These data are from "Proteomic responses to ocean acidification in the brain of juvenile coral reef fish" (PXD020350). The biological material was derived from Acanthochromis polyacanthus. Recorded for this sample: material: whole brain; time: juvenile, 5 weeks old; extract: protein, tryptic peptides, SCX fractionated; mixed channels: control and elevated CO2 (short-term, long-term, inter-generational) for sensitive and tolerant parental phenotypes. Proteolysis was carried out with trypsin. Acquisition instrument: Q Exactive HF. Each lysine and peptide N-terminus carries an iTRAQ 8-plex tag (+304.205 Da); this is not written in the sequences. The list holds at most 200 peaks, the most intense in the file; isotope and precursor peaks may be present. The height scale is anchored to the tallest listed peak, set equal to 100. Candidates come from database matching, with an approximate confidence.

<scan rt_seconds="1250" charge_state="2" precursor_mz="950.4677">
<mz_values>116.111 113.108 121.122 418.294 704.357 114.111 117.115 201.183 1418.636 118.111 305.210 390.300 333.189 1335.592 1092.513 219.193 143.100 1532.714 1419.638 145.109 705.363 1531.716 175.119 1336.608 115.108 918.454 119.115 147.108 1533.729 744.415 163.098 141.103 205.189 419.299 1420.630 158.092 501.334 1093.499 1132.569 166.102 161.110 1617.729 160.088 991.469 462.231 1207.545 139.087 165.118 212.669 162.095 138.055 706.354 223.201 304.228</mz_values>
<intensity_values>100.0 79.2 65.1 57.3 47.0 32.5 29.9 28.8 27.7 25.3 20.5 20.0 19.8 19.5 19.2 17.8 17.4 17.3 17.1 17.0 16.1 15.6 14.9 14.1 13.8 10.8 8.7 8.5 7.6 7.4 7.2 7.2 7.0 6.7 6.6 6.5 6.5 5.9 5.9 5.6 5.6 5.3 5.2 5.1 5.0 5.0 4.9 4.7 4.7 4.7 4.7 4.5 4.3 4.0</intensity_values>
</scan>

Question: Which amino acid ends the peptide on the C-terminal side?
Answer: R = arginine.

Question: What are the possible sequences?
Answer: IM[Oxidation]GADTTADLEETGR
Assignment confidence: confident, 99%

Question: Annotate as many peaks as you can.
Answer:
reporter: 113.11
reporter: 114.11
reporter: 115.11
reporter: 116.11
reporter: 117.12
reporter: 118.11
reporter: 119.12
reporter: 121.12
y1-NH3: 158.09
y1: 175.12
cleaved tag: 305.21
y3: 333.19
a1: 390.30
b1: 418.29
b1 isotope: 419.30
y4: 462.23
b2-CH4SO: 501.33
y6: 704.36
y6 isotope: 705.36
b5-CH4SO: 744.42
y9: 991.47
y10: 1092.51
y11: 1207.55
y13: 1335.59
y14-CH4SO: 1418.64
y14-CH4SO isotope: 1419.64
y14-CH4SO 2nd isotope: 1420.63

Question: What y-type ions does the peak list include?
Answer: y1, y3, y4, y6, y9, y10, y11 and y13.

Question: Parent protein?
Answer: ATP synthase subunit alpha (A0A3Q1G4F0), residues 60 to 74.